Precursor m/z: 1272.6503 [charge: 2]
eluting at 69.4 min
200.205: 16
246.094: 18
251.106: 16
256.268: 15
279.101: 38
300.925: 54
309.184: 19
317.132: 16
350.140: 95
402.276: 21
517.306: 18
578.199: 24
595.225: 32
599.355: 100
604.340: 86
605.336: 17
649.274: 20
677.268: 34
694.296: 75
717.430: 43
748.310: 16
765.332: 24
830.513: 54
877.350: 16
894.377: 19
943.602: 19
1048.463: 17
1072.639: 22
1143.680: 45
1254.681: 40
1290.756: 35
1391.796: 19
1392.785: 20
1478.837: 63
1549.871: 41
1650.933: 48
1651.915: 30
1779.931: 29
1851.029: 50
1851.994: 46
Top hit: DYAMNVAETASTFAEILISDAAIK
Chance of being right: 99%
Mods: none | Molecular formula: C112H178N26O39S | Calculated mass: 2543.2465 Da | Error: +15.5 ppm | Share of listed intensity explained: 68% | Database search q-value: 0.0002 | Measured neutral mass: 2543.286 Da | Order taken from the database: D1-Y2, M4-N5, A21-K24
Labelled peaks:
200.205: 16 n/a
246.094: 18 int MN
251.106: 16 a(2)
256.268: 15 n/a
279.101: 38 b(2)
300.925: 54 n/a
309.184: 19 n/a
317.132: 16 int AMN
350.140: 95 b(3)
402.276: 21 y(4)
517.306: 18 y(5)
578.199: 24 b(5)-NH3
595.225: 32 b(5)
599.355: 100 n/a
604.340: 86 y(6)
605.336: 17 n/a
649.274: 20 n/a
677.268: 34 b(6)-NH3
694.296: 75 b(6)
717.430: 43 y(7)
748.310: 16 b(7)-NH3
765.332: 24 b(7)
830.513: 54 y(8)
877.350: 16 b(8)-NH3
894.377: 19 b(8)
943.602: 19 y(9)
1048.463: 17 b(10)-H2O
1072.639: 22 y(10)
1143.680: 45 y(11)
1254.681: 40 n/a
1290.756: 35 y(12)
1391.796: 19 y(13)
1392.785: 20 n/a
1478.837: 63 y(14)
1549.871: 41 y(15)
1650.933: 48 y(16)
1651.915: 30 n/a
1779.931: 29 n/a
1851.029: 50 n/a
1851.994: 46 n/a

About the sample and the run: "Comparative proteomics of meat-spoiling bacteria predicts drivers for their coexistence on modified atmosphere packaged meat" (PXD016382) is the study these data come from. Conditions of this sample: material: bacterial cells; medium: meat simulation medium; time: exponential growth phase. Proteolysis: trypsin. The instrument was Q Exactive HF-X, and the fragmentation method was HCD.